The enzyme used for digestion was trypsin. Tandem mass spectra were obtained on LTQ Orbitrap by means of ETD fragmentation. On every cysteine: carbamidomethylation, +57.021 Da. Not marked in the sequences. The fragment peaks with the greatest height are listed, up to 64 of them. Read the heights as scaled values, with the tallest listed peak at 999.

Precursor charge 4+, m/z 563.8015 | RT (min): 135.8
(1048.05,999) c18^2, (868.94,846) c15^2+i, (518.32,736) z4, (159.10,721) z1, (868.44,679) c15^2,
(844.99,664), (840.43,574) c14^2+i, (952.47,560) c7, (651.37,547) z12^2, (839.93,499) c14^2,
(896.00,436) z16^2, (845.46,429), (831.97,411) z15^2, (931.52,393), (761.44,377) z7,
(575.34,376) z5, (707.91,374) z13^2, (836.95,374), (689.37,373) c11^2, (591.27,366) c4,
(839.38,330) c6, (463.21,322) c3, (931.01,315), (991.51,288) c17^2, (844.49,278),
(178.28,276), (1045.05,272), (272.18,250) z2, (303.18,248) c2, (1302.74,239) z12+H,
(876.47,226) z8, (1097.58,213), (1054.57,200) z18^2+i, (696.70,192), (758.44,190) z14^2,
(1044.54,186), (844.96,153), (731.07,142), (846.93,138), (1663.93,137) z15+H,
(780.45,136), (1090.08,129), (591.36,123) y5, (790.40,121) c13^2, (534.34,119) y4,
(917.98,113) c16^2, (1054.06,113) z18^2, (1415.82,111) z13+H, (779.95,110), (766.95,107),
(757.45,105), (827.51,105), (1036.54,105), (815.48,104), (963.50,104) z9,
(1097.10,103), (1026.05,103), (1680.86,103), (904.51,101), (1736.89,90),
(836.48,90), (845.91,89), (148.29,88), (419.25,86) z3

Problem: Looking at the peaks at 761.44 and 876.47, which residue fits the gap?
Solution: Observed 115.03, residue mass 115.03, matched to aspartate (D).

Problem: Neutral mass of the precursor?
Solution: Multiplying (m/z − 1.00728) by 4 gives a neutral mass of 2251.177 Da.

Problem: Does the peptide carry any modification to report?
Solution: No modification to report.

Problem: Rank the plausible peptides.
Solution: {"ERCQFTLKPISDSVGVFLR": 0.99}